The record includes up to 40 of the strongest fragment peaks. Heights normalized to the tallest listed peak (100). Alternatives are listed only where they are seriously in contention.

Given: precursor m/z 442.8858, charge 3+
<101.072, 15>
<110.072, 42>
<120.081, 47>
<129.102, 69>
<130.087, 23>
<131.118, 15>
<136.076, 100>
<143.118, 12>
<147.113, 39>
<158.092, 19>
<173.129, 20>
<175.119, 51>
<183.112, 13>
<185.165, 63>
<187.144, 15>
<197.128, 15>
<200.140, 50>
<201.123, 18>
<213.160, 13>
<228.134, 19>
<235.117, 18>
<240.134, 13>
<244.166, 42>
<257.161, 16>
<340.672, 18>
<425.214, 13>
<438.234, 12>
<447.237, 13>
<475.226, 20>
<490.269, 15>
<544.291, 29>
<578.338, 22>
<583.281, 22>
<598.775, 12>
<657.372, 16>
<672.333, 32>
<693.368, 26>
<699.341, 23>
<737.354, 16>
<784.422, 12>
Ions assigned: y1 +K at 147.113, y4 +QFR at 578.338, y5 +D at 693.368, y1-H2O at 129.102, y1-NH3 at 130.087, y9-NH3 2+ at 598.775, Imm-Q at 101.072, Imm-F at 120.081, Imm-Y at 136.076
Assignment: LQDNYDQFRK
Probability correct: 90%
Next best: none close
PTMs: none; Formula: C58H87N17O19; Mass error: -0.6 ppm; Matched intensity: 34%; Bond coverage: 3 of 9

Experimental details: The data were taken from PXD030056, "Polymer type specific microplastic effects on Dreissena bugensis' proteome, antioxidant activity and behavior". Biological source: Dreissena rostriformis bugensis. Conditions of this sample: material: digestive gland. The protein sample was treated with trypsin for digestion. Mass spectrometer: Q Exactive HF-X.